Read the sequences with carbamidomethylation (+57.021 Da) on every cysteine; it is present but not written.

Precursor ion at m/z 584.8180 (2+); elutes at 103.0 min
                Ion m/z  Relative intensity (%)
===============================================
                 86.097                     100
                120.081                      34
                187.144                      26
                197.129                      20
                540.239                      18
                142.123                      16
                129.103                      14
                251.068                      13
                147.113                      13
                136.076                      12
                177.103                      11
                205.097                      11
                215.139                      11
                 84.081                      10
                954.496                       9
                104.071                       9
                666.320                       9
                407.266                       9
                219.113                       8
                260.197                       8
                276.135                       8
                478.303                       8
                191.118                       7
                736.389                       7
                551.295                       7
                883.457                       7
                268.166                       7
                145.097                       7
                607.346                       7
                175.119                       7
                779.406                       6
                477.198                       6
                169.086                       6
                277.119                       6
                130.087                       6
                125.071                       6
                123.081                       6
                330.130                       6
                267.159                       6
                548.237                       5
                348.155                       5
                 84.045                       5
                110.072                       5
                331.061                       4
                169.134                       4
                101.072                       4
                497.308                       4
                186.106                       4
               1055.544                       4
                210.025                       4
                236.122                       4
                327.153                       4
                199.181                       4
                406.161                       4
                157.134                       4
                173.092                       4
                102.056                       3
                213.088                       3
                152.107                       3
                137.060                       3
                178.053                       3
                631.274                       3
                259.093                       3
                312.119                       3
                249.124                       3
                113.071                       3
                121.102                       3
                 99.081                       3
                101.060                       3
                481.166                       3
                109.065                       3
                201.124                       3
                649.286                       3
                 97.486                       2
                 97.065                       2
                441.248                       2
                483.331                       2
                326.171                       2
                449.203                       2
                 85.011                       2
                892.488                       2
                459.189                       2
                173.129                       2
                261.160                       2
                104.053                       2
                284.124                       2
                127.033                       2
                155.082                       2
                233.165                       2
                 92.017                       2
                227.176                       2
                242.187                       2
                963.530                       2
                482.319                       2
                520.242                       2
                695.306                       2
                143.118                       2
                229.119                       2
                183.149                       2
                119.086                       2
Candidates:
  ITAFEEAFLK, probability 0.99
Elemental formula: C56H85N11O16; Theoretical neutral mass: 1167.6176 Da; Precursor mass error: +3.3 ppm; Backbone bonds with an ion: 9 of 9; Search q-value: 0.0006; Order not fixed by the main ion series: none
Ion assignments:
* 84.045 = imm(E-H2O)
* 84.081 = imm(K-NH3)
* 86.097 = imm(L/I)
* 102.056 = imm(E)
* 120.081 = imm(F)
* 129.103 = y1-H2O
* 130.087 = y1-NH3
* 145.097 = int. TA-CO
* 147.113 = y1
* 155.082 = int. TA-H2O
* 173.092 = int. TA
* 187.144 = a2
* 191.118 = int. AF-CO
* 197.129 = b2-H2O
* 215.139 = b2
* 219.113 = int. AF
* 233.165 = int. FL-CO
* 242.187 = y2-H2O
* 249.124 = int. FE-CO
* 259.093 = int. EE
* 260.197 = y2
* 261.160 = int. FL
* 268.166 = b3-H2O
* 277.119 = int. FE
* 312.119 = int. EEA-H2O
* 330.130 = int. EEA
* 348.155 = int. AFE
* 406.161 = int. FEE
* 407.266 = y3
* 449.203 = int. TAFE
* 477.198 = int. AFEE
* 478.303 = y4
* 607.346 = y5
* 736.389 = y6
* 883.457 = y7
* 954.496 = y8
* 1055.544 = y9

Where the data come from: The sample was digested using trypsin. Instrument: Q Exactive; fragmentation: HCD.